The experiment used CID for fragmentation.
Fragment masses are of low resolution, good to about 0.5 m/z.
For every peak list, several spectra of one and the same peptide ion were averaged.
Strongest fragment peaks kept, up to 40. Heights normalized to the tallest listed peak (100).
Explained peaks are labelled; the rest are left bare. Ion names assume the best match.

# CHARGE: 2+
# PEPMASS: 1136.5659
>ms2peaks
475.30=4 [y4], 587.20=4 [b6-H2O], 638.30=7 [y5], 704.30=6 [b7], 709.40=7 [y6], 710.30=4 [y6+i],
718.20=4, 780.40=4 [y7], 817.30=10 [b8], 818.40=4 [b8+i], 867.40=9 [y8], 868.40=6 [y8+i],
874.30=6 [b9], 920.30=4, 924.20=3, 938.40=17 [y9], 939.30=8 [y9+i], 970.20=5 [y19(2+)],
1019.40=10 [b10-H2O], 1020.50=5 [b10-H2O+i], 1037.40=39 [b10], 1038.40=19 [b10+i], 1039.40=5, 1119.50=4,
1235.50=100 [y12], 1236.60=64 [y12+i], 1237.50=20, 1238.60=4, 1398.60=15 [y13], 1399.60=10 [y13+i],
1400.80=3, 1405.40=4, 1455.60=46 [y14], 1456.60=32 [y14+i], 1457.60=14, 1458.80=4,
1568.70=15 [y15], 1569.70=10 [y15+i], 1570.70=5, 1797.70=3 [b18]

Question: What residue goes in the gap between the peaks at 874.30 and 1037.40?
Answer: Gap: 163.10 | Match: tyrosine (Y) | Residue mass: 163.06

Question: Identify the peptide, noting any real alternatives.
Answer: VYAVGDVIGYPSLASAAYDQGR
ID confidence: 0.99

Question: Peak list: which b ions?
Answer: b7, b8, b9, b10 and b18.

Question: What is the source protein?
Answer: Soluble pyridine nucleotide transhydrogenase (sthA, P27306), residues 306 to 327.